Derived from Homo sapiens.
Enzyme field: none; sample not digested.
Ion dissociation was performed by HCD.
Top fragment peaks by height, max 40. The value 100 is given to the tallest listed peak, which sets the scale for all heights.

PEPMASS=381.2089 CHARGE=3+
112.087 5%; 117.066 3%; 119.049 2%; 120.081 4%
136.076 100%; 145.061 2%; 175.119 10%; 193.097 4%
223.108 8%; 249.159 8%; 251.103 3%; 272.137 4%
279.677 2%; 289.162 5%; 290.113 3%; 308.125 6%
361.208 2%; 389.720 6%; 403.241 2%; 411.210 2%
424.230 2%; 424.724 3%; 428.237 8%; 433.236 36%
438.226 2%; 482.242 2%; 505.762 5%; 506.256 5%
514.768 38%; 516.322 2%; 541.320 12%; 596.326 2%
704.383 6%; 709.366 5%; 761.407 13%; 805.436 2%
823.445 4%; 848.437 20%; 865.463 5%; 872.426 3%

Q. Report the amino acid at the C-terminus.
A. Arginine, i.e. R.

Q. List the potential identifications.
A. IYSGYIRNR [confident, 99%]

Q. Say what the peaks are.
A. 175.119: y1; 289.162: y2; 279.677: y4(2+); 361.208: y5(2+); 389.720: y6(2+); 865.463: y7; 433.236: y7(2+); 514.768: y8(2+); 272.137: y2-NH3; 428.237: y3-NH3; 541.320: y4-NH3; 704.383: y5-NH3; 761.407: y6-NH3; 848.437: y7-NH3; 424.230: y7-H2O(2+); 424.724: y7-NH3(2+); 505.762: y8-H2O(2+); 506.256: y8-NH3(2+); 249.159: a2; 117.066: SG-CO internal; 145.061: SG internal; 223.108: YS-CO internal; 251.103: YS internal; 290.113: YSG-H2O internal; 308.125: YSG internal; 112.087: imm. R-NH3; 136.076: imm. Y

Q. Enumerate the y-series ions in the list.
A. y1, y2, y4, y5, y6, y7 and y8.